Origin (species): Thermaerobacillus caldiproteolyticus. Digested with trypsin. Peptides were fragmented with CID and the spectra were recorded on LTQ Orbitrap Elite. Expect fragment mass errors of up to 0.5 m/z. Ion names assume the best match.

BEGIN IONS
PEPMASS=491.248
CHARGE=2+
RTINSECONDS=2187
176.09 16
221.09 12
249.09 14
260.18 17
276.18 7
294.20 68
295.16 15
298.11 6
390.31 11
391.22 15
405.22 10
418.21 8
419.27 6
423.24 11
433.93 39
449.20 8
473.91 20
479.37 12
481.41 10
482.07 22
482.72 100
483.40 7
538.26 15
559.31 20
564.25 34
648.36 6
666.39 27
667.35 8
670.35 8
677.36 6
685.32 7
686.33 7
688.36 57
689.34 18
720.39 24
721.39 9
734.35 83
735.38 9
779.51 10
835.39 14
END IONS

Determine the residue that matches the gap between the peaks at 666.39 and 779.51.
Spacing 113.12 -> leucine or isoleucine (L/I), residue mass 113.08.

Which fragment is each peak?
y2 +FK: 294.20
y3 +E: 423.24
y4 +D: 538.26
y5 +K: 666.39
y6 +I: 779.51
y6++: 390.31
y7++ +S: 433.93
b5: 559.31
b6 +E: 688.36
b7 +F: 835.39
b7++: 418.21
y2-H2O: 276.18
y3-H2O: 405.22
y5-H2O: 648.36
b3-H2O: 298.11
b6-H2O: 670.35
p-H2O++: 482.72
y5 isotope: 667.35
b6 isotope: 689.34

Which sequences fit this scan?
DSIKDEFK
Chance of being right: 99%

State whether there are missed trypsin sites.
Number missed: 1, directly after K4.

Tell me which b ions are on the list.
b5, b6 and b7.

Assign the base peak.
At m/z 482.72 the ion is p-H2O++, which denotes the whole peptide after loss of water.

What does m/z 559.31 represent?
The peak at m/z 559.31 is assigned to b5, which represents the first 5 residues (DSIKD), charge 1+.